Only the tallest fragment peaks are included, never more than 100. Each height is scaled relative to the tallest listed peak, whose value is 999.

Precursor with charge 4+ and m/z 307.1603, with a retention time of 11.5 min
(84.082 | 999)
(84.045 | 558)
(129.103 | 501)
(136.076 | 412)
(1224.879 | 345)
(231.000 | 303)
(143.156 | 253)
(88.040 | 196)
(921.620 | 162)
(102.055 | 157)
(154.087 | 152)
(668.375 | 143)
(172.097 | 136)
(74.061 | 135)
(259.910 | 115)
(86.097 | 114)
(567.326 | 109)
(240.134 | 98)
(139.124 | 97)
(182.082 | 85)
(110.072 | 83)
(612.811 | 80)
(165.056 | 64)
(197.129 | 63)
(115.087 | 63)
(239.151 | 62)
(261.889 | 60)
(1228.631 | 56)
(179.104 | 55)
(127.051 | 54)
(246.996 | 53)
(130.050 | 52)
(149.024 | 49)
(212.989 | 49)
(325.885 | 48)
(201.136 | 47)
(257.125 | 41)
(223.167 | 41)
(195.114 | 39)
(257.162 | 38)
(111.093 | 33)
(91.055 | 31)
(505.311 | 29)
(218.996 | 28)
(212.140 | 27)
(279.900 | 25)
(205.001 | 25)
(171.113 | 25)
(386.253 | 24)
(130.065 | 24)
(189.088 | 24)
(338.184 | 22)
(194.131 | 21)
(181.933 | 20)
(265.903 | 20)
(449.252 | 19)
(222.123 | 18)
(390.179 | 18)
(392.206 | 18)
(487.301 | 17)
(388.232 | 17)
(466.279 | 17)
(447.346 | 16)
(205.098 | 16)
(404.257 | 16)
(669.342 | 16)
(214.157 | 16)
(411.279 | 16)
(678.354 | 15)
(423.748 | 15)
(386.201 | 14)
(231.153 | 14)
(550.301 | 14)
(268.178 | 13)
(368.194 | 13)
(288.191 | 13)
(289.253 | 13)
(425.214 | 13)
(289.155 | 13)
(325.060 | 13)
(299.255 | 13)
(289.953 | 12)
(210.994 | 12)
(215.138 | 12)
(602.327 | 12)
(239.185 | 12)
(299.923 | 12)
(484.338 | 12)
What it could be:
1. KQEGDTTRKY (prob. 90%)
PTMs: none; Molecular formula: C51H84N16O19; Error: +1.8 ppm; Cleavages seen: 7 of 9; Observed mass: 1224.612 Da; Order taken from the database: K1-Q2, R8-K9
Peak annotations: 74.06: Imm-T; 84.05: Imm-E-18; 84.08: Imm-K-17; 88.04: Imm-D; 102.06: Imm-E; 136.08: Imm-Y; 182.08: y1; 239.15: b2-18; 240.13: b2-17; 257.16: b2; 368.19: b3-18; 386.20: b3; 392.21: y6^2; 425.21: b4-18; 449.25: y3-17; 466.28: y3; 550.30: y4-17; 567.33: y4; 668.38: y5

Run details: The origin of the sample is Homo sapiens. Conditions of this sample: extract: MHC class I immunoprecipitated peptides. Sample preparation did not include digestion with a protease. The measurements were made on orbitrap.